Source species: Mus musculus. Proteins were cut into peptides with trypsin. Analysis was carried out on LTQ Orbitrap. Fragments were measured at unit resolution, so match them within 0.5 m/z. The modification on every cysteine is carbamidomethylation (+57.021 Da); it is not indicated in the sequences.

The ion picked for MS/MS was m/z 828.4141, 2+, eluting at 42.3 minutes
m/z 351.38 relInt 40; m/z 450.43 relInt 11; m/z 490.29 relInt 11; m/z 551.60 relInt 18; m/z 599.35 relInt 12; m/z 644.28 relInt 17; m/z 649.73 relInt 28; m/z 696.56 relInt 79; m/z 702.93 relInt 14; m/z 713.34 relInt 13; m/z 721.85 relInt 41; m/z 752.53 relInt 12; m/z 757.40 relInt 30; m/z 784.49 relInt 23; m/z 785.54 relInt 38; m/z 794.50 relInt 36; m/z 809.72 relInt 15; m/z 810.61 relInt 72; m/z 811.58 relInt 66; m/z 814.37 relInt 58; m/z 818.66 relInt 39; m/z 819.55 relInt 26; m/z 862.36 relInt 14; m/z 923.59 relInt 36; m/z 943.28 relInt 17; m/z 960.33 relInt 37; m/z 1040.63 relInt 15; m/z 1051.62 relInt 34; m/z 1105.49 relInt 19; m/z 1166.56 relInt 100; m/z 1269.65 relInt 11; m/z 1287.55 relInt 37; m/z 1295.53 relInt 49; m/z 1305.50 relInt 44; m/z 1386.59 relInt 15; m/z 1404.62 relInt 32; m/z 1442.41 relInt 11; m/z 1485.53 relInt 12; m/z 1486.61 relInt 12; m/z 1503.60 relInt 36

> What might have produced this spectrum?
{"AAAFEDQENETVVVK(+6)": "very high"}

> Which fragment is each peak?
[(351.38, "y3"), (450.43, "y4"), (551.60, "y5"), (794.50, "y7"), (923.59, "y8"), (1051.62, "y9"), (1166.56, "y10"), (1295.53, "y11"), (721.85, "y12++"), (757.40, "y13++"), (490.29, "b5"), (862.36, "b8"), (1105.49, "b10"), (1305.50, "b12"), (1404.62, "b13"), (1503.60, "b14"), (1287.55, "b12-H2O"), (1386.59, "b13-H2O"), (1485.53, "b14-H2O"), (1486.61, "b14-NH3")]

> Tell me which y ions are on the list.
y3, y4, y5, y7, y8, y9, y10, y11, y12 and y13.